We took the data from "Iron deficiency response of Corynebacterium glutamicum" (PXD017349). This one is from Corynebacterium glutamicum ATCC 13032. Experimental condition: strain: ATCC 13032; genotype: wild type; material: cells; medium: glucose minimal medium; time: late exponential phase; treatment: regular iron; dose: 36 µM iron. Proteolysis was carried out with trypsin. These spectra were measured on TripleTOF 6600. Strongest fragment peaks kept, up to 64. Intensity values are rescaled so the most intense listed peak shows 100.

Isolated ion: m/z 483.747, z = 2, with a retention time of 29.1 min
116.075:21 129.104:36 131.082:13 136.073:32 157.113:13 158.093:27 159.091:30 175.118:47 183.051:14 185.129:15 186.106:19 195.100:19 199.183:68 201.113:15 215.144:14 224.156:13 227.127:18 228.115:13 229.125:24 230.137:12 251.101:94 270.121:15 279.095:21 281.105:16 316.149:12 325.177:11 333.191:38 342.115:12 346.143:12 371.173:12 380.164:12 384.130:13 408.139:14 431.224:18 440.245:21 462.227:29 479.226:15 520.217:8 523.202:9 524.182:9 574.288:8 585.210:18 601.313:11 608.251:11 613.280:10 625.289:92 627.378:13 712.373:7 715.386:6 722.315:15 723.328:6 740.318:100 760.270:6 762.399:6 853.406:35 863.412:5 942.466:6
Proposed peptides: {"LLDYESAR": "very strong"}
Theoretical neutral mass: 965.4818 Da; Explained intensity: 53%; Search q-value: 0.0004; Organism: Corynebacterium glutamicum
Assigned peaks: 175.12 is y1, 333.19 is y3, 462.23 is y4, 625.29 is y5, 740.32 is y6, 853.41 is y7, 158.09 is y1-NH3, 229.13 is y2-NH3, 722.32 is y6-H2O, 199.18 is a2, 251.10 is int(DY-CO), 279.10 is int(DY), 408.14 is int(DYE), 136.07 is imm Y